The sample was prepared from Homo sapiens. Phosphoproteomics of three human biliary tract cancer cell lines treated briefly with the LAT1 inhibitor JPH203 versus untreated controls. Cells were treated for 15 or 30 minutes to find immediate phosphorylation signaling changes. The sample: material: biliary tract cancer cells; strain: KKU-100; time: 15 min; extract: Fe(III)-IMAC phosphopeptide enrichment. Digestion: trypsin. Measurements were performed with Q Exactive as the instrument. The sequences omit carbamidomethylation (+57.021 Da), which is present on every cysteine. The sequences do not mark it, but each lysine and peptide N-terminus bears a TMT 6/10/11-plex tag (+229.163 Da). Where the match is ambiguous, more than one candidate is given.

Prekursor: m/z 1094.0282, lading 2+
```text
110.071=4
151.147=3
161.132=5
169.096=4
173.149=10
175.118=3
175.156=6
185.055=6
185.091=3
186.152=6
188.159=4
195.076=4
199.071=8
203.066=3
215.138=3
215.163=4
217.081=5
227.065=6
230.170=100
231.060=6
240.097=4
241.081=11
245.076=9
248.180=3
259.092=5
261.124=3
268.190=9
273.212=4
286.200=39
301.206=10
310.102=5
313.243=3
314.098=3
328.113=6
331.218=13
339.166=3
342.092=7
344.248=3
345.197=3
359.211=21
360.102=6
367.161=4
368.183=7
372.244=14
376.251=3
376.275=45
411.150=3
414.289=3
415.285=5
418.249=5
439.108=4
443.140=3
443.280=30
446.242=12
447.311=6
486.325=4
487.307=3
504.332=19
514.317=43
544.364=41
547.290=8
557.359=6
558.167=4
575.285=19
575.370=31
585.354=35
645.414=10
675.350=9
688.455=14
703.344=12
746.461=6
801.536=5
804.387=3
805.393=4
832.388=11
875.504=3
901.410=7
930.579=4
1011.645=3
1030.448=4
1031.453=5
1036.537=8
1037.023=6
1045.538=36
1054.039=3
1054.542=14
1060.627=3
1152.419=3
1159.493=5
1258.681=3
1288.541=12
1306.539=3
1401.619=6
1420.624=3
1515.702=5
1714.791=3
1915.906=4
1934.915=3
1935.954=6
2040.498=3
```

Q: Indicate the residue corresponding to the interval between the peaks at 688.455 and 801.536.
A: The distance between the peaks is 113.081, which fits the residue mass of leucine or isoleucine (L/I), 113.084.

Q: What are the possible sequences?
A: ESEQES(+79.97)EEEILAQK (firm)

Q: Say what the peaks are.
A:
230.170  intact tag
331.218  a1+
359.211  b1+
376.275  y1+
418.249  a2+
446.242  b2+
486.325  y2-H2O+
487.307  y2-NH3+
504.332  y2+
547.290  a3+
557.359  y3-H2O+
575.285  b3+
575.370  y3+
675.350  a4+
688.455  y4+
703.344  b4+
801.536  y5+
804.387  a5+
832.388  b5+
901.410  b6-H3PO4+
930.579  y6+
1030.448  b7-H3PO4+
1159.493  b8-H3PO4+
1288.541  b9-H3PO4+
1401.619  b10-H3PO4+